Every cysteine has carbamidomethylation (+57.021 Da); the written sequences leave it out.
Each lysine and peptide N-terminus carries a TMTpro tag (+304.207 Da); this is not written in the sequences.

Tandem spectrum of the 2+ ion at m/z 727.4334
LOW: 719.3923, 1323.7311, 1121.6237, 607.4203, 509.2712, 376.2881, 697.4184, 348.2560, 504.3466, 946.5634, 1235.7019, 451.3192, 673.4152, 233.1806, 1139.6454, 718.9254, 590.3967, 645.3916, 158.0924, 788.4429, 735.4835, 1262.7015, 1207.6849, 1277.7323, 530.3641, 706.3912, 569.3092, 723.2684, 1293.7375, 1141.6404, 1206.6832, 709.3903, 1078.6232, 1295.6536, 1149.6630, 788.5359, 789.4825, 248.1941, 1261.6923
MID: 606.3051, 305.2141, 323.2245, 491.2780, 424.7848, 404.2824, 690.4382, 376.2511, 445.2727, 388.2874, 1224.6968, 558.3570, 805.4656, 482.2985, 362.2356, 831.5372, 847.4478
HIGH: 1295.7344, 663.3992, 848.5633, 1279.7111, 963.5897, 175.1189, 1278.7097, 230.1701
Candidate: ADDIQKR
P(correct): 75%
Competing matches: ADDLQKR, probability 20%
Precursor neutral mass: 1452.852 Da
Assignments (top candidate): 158.0924 y1-17, 175.1189 y1, 305.2141 tag ion, 348.2560 a1, 376.2511 b1, 424.7848 y4(2+), 482.2985 y5(2+), 491.2780 b2, 590.3967 y2-17, 606.3051 b3, 607.4203 y2, 718.9254 precursor-17(2+), 719.3923 b4, 735.4835 y3, 789.4825 internal DIQK, 831.5372 y4-17, 847.4478 b5, 848.5633 y4, 946.5634 y5-17, 963.5897 y5, 1078.6232 y6

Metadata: The sample under study is from Rattus norvegicus. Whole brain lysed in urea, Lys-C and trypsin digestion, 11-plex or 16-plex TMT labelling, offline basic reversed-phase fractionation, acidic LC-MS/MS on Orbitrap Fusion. Recorded for this sample: material: whole brain. Digestion was done with trypsin. Instrument: Orbitrap Fusion; fragmentation: HCD.